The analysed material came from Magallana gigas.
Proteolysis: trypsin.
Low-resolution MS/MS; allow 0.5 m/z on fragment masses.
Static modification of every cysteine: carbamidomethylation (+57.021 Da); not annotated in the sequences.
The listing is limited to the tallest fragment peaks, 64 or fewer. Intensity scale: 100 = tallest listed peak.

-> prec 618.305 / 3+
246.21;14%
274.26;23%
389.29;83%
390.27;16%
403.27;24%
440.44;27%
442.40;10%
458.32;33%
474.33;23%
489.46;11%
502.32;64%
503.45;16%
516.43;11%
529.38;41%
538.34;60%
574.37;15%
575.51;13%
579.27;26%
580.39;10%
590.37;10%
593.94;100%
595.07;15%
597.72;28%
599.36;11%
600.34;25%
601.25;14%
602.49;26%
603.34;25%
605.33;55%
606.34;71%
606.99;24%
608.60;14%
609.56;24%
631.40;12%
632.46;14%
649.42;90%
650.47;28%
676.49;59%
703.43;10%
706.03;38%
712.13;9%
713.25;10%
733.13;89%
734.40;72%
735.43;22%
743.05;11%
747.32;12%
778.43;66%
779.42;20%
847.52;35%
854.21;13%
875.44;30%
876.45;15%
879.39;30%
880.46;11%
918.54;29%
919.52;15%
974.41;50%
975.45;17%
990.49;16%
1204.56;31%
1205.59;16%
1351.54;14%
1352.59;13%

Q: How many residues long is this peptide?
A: Residue count: 16.

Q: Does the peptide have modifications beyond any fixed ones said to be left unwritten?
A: Negative.

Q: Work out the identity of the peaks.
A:
m/z 389.29: y3 +NQK
m/z 502.32: y4 +I
m/z 649.42: y5 +F
m/z 778.43: y6 +E
m/z 879.39: y7 +T
m/z 440.44: y7^2
m/z 574.37: b5
m/z 703.43: b6 +E
m/z 875.44: b8 +GD
m/z 974.41: b9 +V
m/z 538.34: b10^2 +T
m/z 1204.56: b11 +E
m/z 1351.54: b12 +F
m/z 676.49: b12^2
m/z 733.13: b13^2 +I
m/z 854.21: b15^2 +NQ
m/z 529.38: b10-H2O^2
m/z 593.94: b11-H2O^2
m/z 631.40: y5-H2O or y11-H2O^2
m/z 390.27: y3 M+1
m/z 503.45: y4 M+1
m/z 650.47: y5 M+1
m/z 779.42: y6 M+1
m/z 876.45: b8 M+1
m/z 880.46: y7 M+1
m/z 975.45: b9 M+1
m/z 1205.59: b11 M+1
m/z 1352.59: b12 M+1

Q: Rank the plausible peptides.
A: VPDYVEGDVTEFINQK
ID confidence: 99%

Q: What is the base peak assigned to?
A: m/z 593.94 is b11-H2O^2: the first 11 residues (VPDYVEGDVTE), charge 2+ after loss of water.

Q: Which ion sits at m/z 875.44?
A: m/z 875.44 represents b8, namely the first 8 residues (VPDYVEGD), charge 1+.